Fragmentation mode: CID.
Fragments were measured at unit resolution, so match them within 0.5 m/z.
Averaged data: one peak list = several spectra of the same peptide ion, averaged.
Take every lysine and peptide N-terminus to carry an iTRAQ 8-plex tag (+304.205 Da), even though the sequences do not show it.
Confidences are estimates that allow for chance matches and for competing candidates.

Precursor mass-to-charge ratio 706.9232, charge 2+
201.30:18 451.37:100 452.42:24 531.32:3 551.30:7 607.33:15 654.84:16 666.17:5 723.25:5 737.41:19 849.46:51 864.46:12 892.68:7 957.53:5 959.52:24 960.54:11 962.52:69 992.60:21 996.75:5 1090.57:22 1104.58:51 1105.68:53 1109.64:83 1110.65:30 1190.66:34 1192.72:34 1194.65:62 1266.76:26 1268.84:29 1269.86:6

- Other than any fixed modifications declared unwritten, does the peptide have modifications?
  Modifications to report: none.

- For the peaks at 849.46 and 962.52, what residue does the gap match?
  The match is leucine or isoleucine (L/I): gap 113.06, residue mass 113.08.

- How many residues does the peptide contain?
  A total of 7 residues.

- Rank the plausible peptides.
  NMGEILK
Match probability: 0.85
Other candidates: none of these (0.15)

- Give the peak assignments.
  451.37 = y1; 452.42 = y1 M+1; 607.33 = b3; 849.46 = b5; 962.52 = b6